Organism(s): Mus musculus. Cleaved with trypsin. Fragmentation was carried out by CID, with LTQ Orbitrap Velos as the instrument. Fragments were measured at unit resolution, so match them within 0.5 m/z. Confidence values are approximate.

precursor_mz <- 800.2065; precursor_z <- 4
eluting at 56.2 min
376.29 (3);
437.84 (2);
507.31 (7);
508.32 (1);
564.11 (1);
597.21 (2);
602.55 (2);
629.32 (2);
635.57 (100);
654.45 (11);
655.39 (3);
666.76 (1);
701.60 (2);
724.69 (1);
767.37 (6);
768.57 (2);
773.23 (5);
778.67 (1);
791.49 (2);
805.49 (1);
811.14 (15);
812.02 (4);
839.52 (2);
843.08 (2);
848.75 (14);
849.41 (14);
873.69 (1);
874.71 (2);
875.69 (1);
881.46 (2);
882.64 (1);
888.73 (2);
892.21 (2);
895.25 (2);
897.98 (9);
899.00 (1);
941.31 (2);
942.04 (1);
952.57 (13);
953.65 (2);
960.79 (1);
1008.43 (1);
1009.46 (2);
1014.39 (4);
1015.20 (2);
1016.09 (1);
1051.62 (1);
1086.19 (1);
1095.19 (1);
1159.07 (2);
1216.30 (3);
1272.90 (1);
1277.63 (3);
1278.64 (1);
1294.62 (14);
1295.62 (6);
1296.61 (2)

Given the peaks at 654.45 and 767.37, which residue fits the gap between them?
Delta = 112.92; match: leucine or isoleucine (L/I) (residue mass 113.08).

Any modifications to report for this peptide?
Yes, specifically a TMT 6/10/11-plex tag on the N-terminus, a TMT 6/10/11-plex tag on K2, a TMT 6/10/11-plex tag on K9 and a TMT 6/10/11-plex tag on K20.

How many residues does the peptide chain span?
20 residues.

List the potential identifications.
* [TMT6plex]-SK[TMT6plex]AELSEEK[TMT6plex]VDPTSQNLFMK[TMT6plex], 99%

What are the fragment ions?
- y1, 376.29
- b4 2+, 437.84
- y2, 507.31
- y2 M+1, 508.32
- b11 3+, 635.57
- y3, 654.45
- y3 M+1, 655.39
- y4, 767.37
- y4 M+1, 768.57
- b15 3+, 773.23
- b16 3+, 811.14
- b17 3+, 848.75
- y5, 881.46
- y5 M+1, 882.64
- b18 3+, 897.98
- b11 2+, 952.57
- y6, 1009.46
- b16 2+, 1216.30
- y9-NH3, 1277.63
- y9-NH3 M+1, 1278.64
- y9, 1294.62
- y9 M+1, 1295.62

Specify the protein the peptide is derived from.
SH3 and PX domain-containing protein 2B (Sh3pxd2b, A2AAY5), residues 615 to 634.